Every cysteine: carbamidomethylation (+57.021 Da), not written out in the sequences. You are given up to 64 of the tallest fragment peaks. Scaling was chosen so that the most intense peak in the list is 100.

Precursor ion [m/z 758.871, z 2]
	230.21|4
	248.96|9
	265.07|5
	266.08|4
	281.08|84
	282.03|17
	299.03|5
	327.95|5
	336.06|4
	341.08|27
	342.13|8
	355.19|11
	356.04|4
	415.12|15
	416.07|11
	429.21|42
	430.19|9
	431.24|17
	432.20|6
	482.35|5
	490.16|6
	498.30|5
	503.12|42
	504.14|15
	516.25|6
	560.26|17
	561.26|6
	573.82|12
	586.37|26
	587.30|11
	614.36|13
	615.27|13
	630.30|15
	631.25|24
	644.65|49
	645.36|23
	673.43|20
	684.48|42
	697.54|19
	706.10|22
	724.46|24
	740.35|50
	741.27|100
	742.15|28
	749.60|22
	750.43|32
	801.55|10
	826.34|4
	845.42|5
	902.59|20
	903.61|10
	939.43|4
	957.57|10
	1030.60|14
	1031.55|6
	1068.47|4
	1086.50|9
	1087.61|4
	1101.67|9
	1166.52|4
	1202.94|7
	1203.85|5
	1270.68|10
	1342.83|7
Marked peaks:
y3 +QQR: 431.24
y4 +E: 560.26
y5 +L: 673.43
y6 +Q: 801.55
y7 +T: 902.59
y8 +Q: 1030.60
y9 +A: 1101.67
b6: 615.27
b9 +TQL: 957.57
b10 +E: 1086.50
b12 +QQ: 1342.83
b8-H2O: 826.34
b9-H2O: 939.43
b10-H2O: 1068.47
y3 M+1: 432.20
y4 M+1: 561.26
y7 M+1: 903.61
y8 M+1: 1031.55
b10 M+1: 1087.61
Putative peptide: GQQ[Deamidated]TAQTQLEQQR
Match probability: 0.50
Competing matches: GQ[Deamidated]QTAQTQLEQQR (0.40)
Same sequence; the site is what is uncertain.

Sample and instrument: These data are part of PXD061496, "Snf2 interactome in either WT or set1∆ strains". Sample from Saccharomyces cerevisiae. The study asks whether the histone H3K4 methyltransferase complex SET1C/COMPASS interacts with and methylates the SWI/SNF remodeler subunit Snf2 in vivo. GFP-tagged Snf2 was affinity-purified with GFP nanobodies from wild-type and set1 deletion yeast strains (three biological replicates each, plus untagged controls), and co-purifying proteins and modifications were identified by LC-MS/MS. Sample conditions: material: Snf2-GFP affinity purification; extract: GFP nanobody pull-down, in-gel trypsin digest. Proteolysis was carried out with trypsin. Mass spectrometer: Orbitrap Fusion. Expect fragment mass errors of up to 0.5 m/z.